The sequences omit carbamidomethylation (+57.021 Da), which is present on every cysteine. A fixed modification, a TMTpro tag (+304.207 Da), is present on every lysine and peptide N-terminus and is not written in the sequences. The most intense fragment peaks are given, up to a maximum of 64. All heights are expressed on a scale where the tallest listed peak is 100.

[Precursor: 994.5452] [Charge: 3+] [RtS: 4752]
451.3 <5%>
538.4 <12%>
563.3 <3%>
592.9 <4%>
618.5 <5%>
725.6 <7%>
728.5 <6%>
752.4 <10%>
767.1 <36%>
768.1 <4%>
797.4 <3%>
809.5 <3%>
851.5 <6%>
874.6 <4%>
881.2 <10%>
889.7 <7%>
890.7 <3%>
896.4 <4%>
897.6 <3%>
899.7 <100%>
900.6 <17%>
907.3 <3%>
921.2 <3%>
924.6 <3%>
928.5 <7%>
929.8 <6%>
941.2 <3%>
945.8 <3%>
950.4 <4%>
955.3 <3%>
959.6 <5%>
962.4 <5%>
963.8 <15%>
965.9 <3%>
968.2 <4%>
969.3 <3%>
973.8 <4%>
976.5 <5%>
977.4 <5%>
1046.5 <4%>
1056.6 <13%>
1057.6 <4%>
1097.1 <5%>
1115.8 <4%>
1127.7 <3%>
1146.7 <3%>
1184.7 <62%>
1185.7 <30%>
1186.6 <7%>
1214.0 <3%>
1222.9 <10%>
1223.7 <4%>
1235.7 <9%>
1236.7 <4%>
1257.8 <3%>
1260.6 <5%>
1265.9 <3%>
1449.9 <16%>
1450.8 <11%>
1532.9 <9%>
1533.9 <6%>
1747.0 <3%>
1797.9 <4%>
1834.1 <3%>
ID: YFISLQQPPAPAEPESAVDVSK
Estimated probability: 99%
Modified residues: only the fixed ones
Molecular formula: C124[13C]14H215N27[15N]4O41
Calculated mass: 2980.6043 Da
Precursor error: +3.2 ppm
Explained intensity: 70%
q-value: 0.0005
Protein's organism: Homo sapiens
Precursor neutral mass: 2980.614 Da
Order taken from the database: Y1-I3, S4-L5, P8-A10, P11-A12, P14-A17, D19-V20
Fragment ions:
y1	451.3
y2	538.4
y9^2	618.5
b3	728.5
y4	752.4
y12^2	767.1
b4-18	797.4
b12^2	809.5
y5	851.5
y15^2	899.7
b5	928.5
y16^2	963.8
b6	1056.6
b6 iso1	1057.6
b18^2	1115.8
y19^2	1127.7
b7	1184.7
b7 iso1	1185.7
b20^2	1222.9
y9	1235.7
y9 iso1	1236.7
b10	1449.9
b10 iso1	1450.8
y12	1532.9
y12 iso1	1533.9
b13	1747.0
y15	1797.9

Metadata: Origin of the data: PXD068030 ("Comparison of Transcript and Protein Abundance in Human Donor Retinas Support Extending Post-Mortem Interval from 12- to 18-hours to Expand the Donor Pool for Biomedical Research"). Organism: Homo sapiens. Sample details: material: retina (macular punch inferior to fovea); mixed in multiplex: post-mortem interval 12 h and 18 h, 7 donors; fraction: high pH fraction 30% acetonitrile. Digest: trypsin. Data were collected with CID fragmentation on Orbitrap Eclipse. Fragment m/z values are accurate only to about 0.5.